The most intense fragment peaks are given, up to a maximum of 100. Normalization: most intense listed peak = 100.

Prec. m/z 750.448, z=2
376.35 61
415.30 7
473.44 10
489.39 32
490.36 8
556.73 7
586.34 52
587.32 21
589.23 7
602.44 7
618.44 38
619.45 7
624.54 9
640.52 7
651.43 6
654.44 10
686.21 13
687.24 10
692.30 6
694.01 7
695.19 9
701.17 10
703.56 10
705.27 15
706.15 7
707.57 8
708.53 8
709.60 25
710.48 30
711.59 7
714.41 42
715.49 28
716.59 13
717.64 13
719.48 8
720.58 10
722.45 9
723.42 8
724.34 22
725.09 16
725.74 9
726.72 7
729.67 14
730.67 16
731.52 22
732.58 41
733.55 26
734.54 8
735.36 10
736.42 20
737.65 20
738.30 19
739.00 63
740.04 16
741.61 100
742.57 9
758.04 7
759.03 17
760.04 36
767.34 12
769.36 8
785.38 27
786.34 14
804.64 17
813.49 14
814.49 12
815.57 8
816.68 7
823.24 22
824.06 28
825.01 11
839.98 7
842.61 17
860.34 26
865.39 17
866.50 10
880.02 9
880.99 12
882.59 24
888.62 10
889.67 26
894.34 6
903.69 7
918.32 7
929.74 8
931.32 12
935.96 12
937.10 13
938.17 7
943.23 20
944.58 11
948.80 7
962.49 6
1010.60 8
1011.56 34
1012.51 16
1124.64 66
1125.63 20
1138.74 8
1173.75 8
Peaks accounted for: 376.35 y1 | 489.39 y2 | 618.44 y3 | 731.52 y4 | 1173.75 y8 | 640.52 b6 | 769.36 b7 | 882.59 b8 | 1011.56 b9 | 1124.64 b10 | 741.61 p-H2O^2+ | 490.36 y2 13C | 619.45 y3 13C | 1012.51 b9 13C | 1125.63 b10 13C
First choice: NLVELAELELK[+229.1629]
Estimated confidence: 0.99
Monoisotopic mass: 1498.8810 Da | Backbone bonds with an ion: 6 of 10 | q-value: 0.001 | Organism: Homo sapiens | Measured neutral mass: 1498.881 Da | Residues the ladder does not order: N1-V3, E4-A6

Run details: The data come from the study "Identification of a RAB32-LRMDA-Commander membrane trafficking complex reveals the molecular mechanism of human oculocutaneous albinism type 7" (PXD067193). Origin (species): Homo sapiens. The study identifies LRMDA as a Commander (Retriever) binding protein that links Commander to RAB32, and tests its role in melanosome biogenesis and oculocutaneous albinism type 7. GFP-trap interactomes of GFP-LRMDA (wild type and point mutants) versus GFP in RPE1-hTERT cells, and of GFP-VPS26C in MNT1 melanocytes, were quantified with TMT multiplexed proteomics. For digestion, trypsin was used. Peptide fragmentation: CID. The fragment scans are low resolution (about ±0.5 m/z).